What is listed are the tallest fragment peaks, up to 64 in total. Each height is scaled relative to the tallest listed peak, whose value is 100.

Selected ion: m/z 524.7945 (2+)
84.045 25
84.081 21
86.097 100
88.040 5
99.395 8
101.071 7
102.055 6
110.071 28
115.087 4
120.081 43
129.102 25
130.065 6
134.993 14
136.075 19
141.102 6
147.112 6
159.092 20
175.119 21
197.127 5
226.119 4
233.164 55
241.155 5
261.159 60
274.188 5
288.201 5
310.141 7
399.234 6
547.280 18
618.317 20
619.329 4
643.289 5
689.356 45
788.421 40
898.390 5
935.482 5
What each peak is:
mz,ion
175.12,y1
274.19,y2
547.28,y5
618.32,y6
689.36,y7
788.42,y8
935.48,y9
261.16,b2
233.16,a2
84.05,imm E-H2O
86.10,imm L/I
102.06,imm E
120.08,imm F
Possible sequences:
1. IFVAAGSEVR (99%)
Formula: C47H77N13O14
Theoretical neutral mass: 1047.5713 Da
Share of listed intensity explained: 67%
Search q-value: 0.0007
From protein: Bardet-Biedl syndrome 7 protein homolog (bbs7.L, A0A1L8HUP6)
Residues: 82-91

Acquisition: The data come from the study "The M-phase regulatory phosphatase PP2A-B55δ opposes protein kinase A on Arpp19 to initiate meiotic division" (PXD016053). The sample originates from Xenopus laevis. Digestion was done with trypsin. Acquired on Q Exactive Plus.